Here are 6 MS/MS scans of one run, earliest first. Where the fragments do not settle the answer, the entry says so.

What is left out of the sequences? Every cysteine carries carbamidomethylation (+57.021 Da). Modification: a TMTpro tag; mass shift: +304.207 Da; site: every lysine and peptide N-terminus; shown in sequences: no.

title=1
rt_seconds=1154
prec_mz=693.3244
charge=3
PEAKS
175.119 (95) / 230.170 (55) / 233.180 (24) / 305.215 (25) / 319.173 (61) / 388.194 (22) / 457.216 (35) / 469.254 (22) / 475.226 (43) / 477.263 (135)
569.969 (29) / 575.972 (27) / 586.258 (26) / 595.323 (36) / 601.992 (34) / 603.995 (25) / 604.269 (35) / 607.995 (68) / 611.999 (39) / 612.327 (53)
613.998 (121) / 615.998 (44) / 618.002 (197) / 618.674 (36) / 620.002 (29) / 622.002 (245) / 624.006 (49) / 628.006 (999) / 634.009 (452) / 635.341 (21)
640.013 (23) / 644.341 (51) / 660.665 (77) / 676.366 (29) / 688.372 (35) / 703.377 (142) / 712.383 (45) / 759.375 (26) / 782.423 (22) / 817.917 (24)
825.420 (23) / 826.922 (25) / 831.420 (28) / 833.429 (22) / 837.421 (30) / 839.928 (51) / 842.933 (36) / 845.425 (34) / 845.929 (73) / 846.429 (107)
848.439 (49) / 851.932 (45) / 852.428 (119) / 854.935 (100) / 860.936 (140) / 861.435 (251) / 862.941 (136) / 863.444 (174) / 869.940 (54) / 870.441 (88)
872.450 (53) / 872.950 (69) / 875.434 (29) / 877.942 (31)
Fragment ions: 175.12 y1 +R | 319.17 y3 +GS | 477.26 b2 +GD | 388.19 y4-H3PO4 | 475.23 y5-H3PO4 | 604.27 y6-H3PO4 | 831.42 b10-H3PO4^2+ | 660.67 p-H3PO4^3+ | 305.22 tag ion
Plausible peptides:
#1 GDSKGS(ph)RESS(ph)GSR	weak, 40%
#2 GDS(ph)KGSRESS(ph)GSR	very weak, 35%
#3 GDSKGS(ph)RES(ph)SGSR	very weak, 5%
#4 other	very weak, 20%

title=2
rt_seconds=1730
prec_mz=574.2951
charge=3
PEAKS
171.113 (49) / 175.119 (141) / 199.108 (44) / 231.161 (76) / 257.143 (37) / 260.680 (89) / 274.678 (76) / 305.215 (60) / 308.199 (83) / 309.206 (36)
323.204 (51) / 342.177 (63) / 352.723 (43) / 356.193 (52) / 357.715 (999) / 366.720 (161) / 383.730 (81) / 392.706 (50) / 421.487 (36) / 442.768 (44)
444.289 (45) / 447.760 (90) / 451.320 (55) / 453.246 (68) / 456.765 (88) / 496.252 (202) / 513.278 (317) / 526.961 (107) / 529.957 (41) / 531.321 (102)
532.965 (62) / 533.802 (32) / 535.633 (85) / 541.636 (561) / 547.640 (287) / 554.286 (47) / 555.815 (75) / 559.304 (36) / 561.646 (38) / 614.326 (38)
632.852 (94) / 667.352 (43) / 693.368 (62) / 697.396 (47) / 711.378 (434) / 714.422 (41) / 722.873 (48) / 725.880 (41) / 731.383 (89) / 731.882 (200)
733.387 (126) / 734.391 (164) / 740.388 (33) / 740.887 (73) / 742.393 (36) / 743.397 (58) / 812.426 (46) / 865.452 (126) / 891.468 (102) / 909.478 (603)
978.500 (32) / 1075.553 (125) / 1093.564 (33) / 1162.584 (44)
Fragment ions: 175.12 y1 +R | 513.28 y5 | 257.14 y5^2+ | 614.33 y6 +T | 711.38 y7 +P | 356.19 y7^2+ | 812.43 y8 +T | 909.48 y9 +P | 231.16 b1^2+ +R | 274.68 b2^2+ +S | 323.20 b3^2+ +P | 554.29 b7^2+ | 342.18 y3-NH3 | 496.25 y5-NH3 | 693.37 y7-H2O | 891.47 y9-H2O | 978.50 y10-H3PO4 | 1075.55 y11-H3PO4 | 1162.58 y12-H3PO4 | 531.32 b2-NH3 | 714.42 b4-H3PO4 | 357.72 b4-H3PO4^2+ | 456.77 b6-H3PO4^2+ | 555.82 b8-H3PO4^2+ | 632.85 b10-H3PO4^2+ | 541.64 p-H3PO4^3+ | 171.11 PT-CO internal | 199.11 PT internal | 305.22 tag ion
Plausible peptides:
#1 RSPS(ph)PTPTPGPSR	very strong, 99%
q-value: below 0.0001

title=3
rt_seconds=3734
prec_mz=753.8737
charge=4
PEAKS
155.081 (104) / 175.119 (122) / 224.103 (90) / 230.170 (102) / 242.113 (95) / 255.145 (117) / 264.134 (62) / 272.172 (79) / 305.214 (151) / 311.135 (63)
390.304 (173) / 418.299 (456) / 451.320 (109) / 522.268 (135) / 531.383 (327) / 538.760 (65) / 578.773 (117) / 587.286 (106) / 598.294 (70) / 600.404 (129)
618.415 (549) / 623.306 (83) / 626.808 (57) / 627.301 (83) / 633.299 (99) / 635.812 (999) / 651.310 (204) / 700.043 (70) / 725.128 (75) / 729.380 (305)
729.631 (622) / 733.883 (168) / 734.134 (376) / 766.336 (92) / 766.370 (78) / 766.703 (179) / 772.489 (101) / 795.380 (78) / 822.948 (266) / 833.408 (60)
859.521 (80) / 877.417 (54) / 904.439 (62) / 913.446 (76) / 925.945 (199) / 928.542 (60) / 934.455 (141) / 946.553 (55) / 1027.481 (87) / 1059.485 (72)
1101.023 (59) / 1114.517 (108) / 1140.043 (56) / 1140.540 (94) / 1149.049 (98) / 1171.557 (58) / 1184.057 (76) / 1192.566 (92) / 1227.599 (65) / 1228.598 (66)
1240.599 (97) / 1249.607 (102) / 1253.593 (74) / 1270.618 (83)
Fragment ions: 175.12 y1 +R | 272.17 y2 +P | 522.27 y4 +SY | 651.31 y5 +E | 766.34 y6 +D | 538.76 y9^2+ +PGR | 587.29 y10^2+ +P | 1270.62 y11 +P | 635.81 y11^2+ | 418.30 b1 +I | 531.38 b2 +I | 618.42 b3 +S | 772.49 b5 +PG | 859.52 b6 +S | 946.55 b7 +S | 255.15 y2-NH3 | 633.30 y5-H2O | 1059.49 y9-NH3 | 578.77 y10-NH3^2+ | 1253.59 y11-NH3 | 626.81 y11-H2O^2+ | 627.30 y11-NH3^2+ | 934.46 y17-H3PO4^2+ | 1149.05 y22-H3PO4^2+ | 1192.57 y23-H3PO4^2+ | 600.40 b3-H2O | 928.54 b7-H2O | 822.95 b14-H3PO4^2+ | 390.30 a1 | 729.38 p-H3PO4^4+ | 155.08 PG internal | 224.10 SPG-H2O internal | 242.11 SPG internal | 305.21 tag ion | 729.63 p-H3PO4^4+ M+1
Plausible peptides:
#1 IISPGSSTPSSTRS(ph)PPPGRDESYPR	strong, 95%

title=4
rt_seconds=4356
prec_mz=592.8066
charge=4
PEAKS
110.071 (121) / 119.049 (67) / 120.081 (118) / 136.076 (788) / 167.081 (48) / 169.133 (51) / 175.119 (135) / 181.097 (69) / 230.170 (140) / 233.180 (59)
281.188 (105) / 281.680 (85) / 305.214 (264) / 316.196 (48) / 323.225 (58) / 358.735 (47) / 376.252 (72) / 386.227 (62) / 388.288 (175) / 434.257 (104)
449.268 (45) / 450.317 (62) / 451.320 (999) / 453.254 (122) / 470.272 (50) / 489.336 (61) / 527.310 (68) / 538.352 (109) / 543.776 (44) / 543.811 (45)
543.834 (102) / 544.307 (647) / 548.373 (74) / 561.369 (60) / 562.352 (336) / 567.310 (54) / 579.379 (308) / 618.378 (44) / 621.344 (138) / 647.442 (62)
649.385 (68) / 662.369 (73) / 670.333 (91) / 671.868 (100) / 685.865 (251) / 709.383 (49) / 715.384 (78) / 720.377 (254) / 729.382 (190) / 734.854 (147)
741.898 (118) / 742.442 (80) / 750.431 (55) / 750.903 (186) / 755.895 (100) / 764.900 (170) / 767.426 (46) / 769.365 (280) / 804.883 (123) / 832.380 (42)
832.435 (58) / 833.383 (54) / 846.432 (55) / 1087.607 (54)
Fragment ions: 451.32 y1 +K | 579.38 y2 +Q | 742.44 y3 +Y | 434.26 b1 +E | 662.37 b3 +VE | 453.25 b5^2+ +SR | 670.33 b9^2+ | 734.85 b10^2+ +E | 561.37 y2-H2O | 562.35 y2-NH3 | 281.68 y2-NH3^2+ | 1087.61 b7-H3PO4 | 544.31 b7-H3PO4^2+ | 621.34 b9-H3PO4^2+ | 685.87 b10-H3PO4^2+ | 729.38 b11-H3PO4^2+ | 769.37 b11-H2O^2+ | 764.90 b12-H3PO4^2+ | 804.88 b12-H2O^2+ | 846.43 b13-H3PO4^2+ | 136.08 immonium Y | 305.21 tag ion
Plausible peptides:
#1 EVESRLS(ph)PGESAYQK	very strong, 98%
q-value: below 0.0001

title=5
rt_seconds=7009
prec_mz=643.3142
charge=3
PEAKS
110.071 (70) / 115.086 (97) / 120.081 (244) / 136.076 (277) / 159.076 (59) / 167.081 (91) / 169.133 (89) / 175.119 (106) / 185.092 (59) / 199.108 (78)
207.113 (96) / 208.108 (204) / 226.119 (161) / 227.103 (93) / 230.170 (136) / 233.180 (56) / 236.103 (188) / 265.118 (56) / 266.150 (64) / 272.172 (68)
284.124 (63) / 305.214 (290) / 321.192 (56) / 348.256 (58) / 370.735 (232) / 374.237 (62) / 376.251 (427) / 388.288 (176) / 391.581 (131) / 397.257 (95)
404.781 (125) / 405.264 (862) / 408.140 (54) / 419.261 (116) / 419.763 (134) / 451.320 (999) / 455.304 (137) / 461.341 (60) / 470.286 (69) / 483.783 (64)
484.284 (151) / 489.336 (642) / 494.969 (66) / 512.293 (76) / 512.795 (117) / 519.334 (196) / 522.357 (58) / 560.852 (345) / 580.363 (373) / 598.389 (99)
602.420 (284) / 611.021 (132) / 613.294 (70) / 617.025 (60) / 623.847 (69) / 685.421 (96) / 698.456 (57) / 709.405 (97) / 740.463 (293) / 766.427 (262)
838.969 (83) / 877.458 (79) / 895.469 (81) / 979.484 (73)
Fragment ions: 451.32 y1 +K | 580.36 y2 +E | 709.41 y3 +E | 766.43 y4 +G | 895.47 y5 +E | 376.25 b1 +A | 489.34 b2 +L | 602.42 b3 +L | 877.46 y5-H2O | 348.26 a1 | 461.34 a2 | 284.12 PEG internal | 305.21 tag ion
Plausible peptides:
#1 ALLS(ph)S(ph)PEGEEK	very strong, 99%
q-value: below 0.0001

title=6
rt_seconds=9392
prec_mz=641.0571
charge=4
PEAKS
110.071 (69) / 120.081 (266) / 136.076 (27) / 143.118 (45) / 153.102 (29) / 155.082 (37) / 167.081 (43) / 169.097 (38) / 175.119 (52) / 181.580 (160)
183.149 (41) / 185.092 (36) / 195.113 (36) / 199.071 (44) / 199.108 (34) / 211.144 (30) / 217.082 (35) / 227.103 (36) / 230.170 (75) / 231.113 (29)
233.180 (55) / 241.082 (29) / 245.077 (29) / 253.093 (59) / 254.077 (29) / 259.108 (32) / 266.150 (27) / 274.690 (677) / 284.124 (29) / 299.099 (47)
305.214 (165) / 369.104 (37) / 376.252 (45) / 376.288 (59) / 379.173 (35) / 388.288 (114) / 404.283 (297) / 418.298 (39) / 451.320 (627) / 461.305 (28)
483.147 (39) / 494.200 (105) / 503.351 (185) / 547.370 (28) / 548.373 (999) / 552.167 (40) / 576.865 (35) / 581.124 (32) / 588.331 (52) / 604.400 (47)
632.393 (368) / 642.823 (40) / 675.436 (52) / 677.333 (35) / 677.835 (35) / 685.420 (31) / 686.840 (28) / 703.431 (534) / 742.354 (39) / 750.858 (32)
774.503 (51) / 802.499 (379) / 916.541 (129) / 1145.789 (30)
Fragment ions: 451.32 y1 +K | 548.37 y2 +P | 274.69 y2^2+ | 404.28 b1 +V | 503.35 b2 +V | 632.39 b3 +E | 703.43 b4 +A | 802.50 b5 +V | 916.54 b6 +N | 685.42 b4-H2O | 376.29 a1 | 604.40 a3 | 675.44 a4 | 774.50 a5 | 183.15 IP-CO internal | 211.14 IP internal | 120.08 immonium F | 305.21 tag ion
Plausible peptides:
#1 VVEAVNSDS(ph)DS(ph)EFGIPK	weak, 50%
#2 VVEAVNS(ph)DSDS(ph)EFGIPK	very weak, 25%
#3 VVEAVNS(ph)DS(ph)DSEFGIPK	very weak, 25%

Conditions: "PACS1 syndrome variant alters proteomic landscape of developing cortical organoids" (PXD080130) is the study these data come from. The sample comes from Homo sapiens. Recorded for this sample: material: cortical organoids. Enzymatic digestion was performed using trypsin. Instrument used: Orbitrap Fusion Lumos. Fragmentation used: HCD.